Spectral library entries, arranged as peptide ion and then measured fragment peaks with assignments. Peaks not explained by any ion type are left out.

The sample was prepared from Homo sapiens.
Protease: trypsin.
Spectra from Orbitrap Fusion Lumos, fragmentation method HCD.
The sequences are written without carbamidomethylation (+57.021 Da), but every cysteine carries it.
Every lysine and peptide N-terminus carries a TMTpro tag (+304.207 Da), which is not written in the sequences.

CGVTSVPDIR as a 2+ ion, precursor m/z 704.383
175.119 ... 11.1 <y1>
271.176 ... 4.3 <y2-NH3>
288.202 ... 100.0 <y2>
305.214 ... 6.2 <cleaved tag>
465.244 ... 5.7 <b1>
483.255 ... 5.3 <y4-NH3>
500.281 ... 4.1 <y4>
522.265 ... 3.3 <b2>
593.339 ... 3.5 <a3>
621.333 ... 6.9 <b3>
695.375 ... 2.5 <prec-H2O++>
722.381 ... 5.7 <b4>
787.428 ... 3.0 <y7>
791.401 ... 4.8 <b5-H2O>
809.411 ... 10.6 <b5>
880.485 ... 3.6 <a6>
890.470 ... 8.7 <b6-H2O>
908.479 ... 16.5 <b6>
943.516 ... 5.8 <y9>
1120.557 ... 43.8 <b8>
Conf.: firm, 99%